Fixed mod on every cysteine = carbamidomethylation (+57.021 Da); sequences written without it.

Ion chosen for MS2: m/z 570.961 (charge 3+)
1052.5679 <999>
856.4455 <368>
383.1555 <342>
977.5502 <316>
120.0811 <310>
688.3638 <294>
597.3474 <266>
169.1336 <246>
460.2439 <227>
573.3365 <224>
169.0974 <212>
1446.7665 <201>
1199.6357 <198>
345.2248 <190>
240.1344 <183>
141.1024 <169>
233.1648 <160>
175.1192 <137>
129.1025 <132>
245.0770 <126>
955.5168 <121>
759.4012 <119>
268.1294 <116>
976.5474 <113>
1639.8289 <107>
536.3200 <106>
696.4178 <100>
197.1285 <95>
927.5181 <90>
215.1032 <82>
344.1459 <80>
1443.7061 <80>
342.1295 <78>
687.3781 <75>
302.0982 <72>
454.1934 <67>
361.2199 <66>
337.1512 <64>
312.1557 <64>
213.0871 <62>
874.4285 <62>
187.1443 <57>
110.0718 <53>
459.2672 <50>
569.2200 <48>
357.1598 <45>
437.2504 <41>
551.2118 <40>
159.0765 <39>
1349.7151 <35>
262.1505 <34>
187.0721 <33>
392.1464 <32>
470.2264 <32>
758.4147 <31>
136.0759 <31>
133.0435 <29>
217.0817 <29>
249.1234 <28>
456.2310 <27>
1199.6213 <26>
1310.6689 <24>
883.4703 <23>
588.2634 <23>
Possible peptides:
  APVDEFPVCVHVVSR [99%]
Modified residues: only the fixed ones
Molecular formula: C76H119N21O22S
Calculated monoisotopic mass: 1709.8559 Da
Backbone bonds with an ion: 12 of 14
Protein match: 60S ribosomal protein L10, putative (Tb09.211.0110, Q38EC5)
Residues: 41-55
Organism: Trypanosoma brucei
Precursor neutral mass: 1709.861 Da
What each peak is: 175.1192: y1 +R, 262.1505: y2 +S, 361.2199: y3 +V, 597.3474: y5 +HV, 696.4178: y6 +V, 856.4455: y7 +C, 955.5168: y8 +V, 1052.5679: y9 +P, 1199.6357: y10 +F, 1443.7061: y12 +DE, 1639.8289: y14 +PV, 169.0974: b2 +AP, 1310.6689: y11-H2O, 141.1024: a2, 169.1336: int(PV-CO), 197.1285: int(PV), 215.1032: int(VD), 217.0817: int(DE-CO), 245.0770: int(DE), 312.1557: int(PVD), 344.1459: int(VDE), 357.1598: int(PVC), 392.1464: int(DEF), 456.2310: int(PVCV), 588.2634: int(PVDEF), 110.0718: immonium H, 120.0811: immonium F, 133.0435: immonium C(cam)

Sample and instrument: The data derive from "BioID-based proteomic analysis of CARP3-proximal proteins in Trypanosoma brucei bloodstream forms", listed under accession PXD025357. Source species: Trypanosoma brucei. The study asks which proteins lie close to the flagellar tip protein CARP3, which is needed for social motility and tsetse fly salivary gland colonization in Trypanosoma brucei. The sample: material: cells; time: bloodstream form. The digest was prepared with trypsin. What were the spectra measured on? Q Exactive. Processing: isotope clusters collapsed and converted to charge 1; other peaks left as measured.